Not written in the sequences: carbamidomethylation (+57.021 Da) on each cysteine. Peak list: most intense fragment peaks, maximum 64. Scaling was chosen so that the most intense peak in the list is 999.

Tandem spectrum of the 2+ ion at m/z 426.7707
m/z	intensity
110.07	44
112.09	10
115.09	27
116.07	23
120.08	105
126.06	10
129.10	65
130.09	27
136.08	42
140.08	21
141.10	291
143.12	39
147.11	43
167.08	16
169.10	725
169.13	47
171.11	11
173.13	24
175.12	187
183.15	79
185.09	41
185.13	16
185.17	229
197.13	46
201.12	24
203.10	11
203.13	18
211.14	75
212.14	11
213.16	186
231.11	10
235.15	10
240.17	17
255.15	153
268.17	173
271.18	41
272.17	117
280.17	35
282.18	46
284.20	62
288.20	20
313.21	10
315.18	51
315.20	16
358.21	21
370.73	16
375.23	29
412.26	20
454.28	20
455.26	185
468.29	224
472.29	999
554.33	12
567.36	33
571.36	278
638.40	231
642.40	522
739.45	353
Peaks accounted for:
m/z 175.12: y1 +R
m/z 288.20: y2 +I
m/z 375.23: y3 +S
m/z 472.29: y4 +P
m/z 571.36: y5 +V
m/z 642.40: y6 +A
m/z 739.45: y7 +P
m/z 211.14: b2 +IP
m/z 282.18: b3 +A
m/z 271.18: y2-NH3
m/z 358.21: y3-NH3
m/z 454.28: y4-H2O
m/z 455.26: y4-NH3
m/z 554.33: y5-NH3
m/z 183.15: a2
m/z 141.10: int(PA-CO)
m/z 143.12: int(AV-CO)
m/z 167.08: int(PS-H2O)
m/z 169.10: int(PA)
m/z 169.13: int(VP-CO)
m/z 171.11: int(AV)
m/z 173.13: int(SI-CO)
m/z 185.09: int(PS)
m/z 197.13: int(VP)
m/z 201.12: int(SI)
m/z 268.17: int(PAV)
m/z 112.09: imm. R-NH3
Leading candidate: IPAVPSIR
Conf.: very strong
Alternative assignments: none in contention
Mods: none
Calculated monoisotopic mass: 851.5229 Da
Intensity explained: 70%
Backbone bonds with an ion: 7 of 7
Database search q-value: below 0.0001
Looks chimeric with: VIAVPVPR [z=2] - b2 213.16, y2 272.17, b3 284.20, y4 468.29, y5 567.36, y6 638.40

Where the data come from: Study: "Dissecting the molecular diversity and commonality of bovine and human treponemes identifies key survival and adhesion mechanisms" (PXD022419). Recorded for this sample: material: cell pellet. The digest was prepared with trypsin. Acquisition instrument: Q Exactive.